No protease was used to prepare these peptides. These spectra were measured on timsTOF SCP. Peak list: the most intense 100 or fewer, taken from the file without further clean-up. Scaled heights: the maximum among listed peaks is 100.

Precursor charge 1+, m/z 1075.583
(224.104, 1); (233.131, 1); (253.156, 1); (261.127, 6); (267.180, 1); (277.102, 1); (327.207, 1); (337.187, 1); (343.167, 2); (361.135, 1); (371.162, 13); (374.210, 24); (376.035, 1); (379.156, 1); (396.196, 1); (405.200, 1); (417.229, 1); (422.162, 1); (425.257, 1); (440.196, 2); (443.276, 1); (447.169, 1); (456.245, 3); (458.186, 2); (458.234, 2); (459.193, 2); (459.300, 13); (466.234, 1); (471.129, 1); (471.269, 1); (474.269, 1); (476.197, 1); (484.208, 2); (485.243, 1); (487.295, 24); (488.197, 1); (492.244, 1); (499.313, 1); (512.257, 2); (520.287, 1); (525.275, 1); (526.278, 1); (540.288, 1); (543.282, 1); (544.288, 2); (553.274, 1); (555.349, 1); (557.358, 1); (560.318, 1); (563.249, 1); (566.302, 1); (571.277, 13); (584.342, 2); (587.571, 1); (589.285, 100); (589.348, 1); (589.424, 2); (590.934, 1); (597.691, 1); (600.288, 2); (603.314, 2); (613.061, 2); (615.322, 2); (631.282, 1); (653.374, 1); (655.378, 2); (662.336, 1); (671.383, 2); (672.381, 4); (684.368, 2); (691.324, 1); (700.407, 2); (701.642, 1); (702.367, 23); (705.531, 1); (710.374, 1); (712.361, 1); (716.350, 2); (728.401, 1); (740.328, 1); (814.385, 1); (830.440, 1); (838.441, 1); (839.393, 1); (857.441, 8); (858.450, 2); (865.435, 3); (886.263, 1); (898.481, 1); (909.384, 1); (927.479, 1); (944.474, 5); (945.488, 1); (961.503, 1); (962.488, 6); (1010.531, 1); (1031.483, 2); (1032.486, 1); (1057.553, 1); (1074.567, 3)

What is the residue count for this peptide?
10 residues.

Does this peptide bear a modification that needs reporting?
None to report.

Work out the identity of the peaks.
y4 = 405.200, y6 +PS = 589.285, y7 +L = 702.367, y8 +Y = 865.435, y9 +P = 962.488, b3 +LPY = 374.210, b4 +L = 487.295, b5 +P = 584.342, b6 +S = 671.383, b7 +G = 728.401, b8 +E = 857.441, b9 +S = 944.474, y6-H2O = 571.277, y7-H2O = 684.368, b6-H2O = 653.374, a4 = 459.300, a7 = 700.407, precursor-H2O = 1057.553, int. PY-CO = 233.131, int. PY = 261.127, int. SGES = 361.135, int. PSGE = 371.162, int. PSGES = 458.186, int. PYLP = 471.269, int. PYLPSG = 615.322, b8 iso1 = 858.450, b9 iso1 = 945.488

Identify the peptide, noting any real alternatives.
LPYLPSGESL, 99%

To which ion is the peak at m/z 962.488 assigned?
m/z 962.488 is identified as y9, representing the last 9 residues (PYLPSGESL), charge 1+.